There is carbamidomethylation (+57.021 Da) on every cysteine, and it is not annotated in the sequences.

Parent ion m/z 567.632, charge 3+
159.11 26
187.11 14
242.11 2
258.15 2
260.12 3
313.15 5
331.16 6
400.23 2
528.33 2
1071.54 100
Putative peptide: SVASTAIPETSEKPQR
How sure: 0.90
Runners-up: none
Molecular formula: C71H121N21O27 | Calculated monoisotopic mass: 1699.8741 Da | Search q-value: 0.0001 | Observed mass: 1699.874 Da
Fragment annotation: [(400.23, "y3 +PQR"), (528.33, "y4 +K"), (1071.54, "y9"), (187.11, "b2 +SV"), (258.15, "b3 +A"), (159.11, "a2"), (242.11, "int. AST-H2O"), (260.12, "int. AST"), (331.16, "int. ASTA")]

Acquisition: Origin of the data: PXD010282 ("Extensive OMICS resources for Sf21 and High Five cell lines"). Species in the dataset: Spodoptera frugiperda and Trichoplusia ni. Experimental condition: strain: High Five; material: cells; extract: tryptic peptides, high pH reversed-phase prefractionated; method: MaxQuant Andromeda peak list, HCD FTMS. Peptides were produced with trypsin as the protease. Where isotope peaks gave a fragment's charge, it was converted to its singly charged m/z.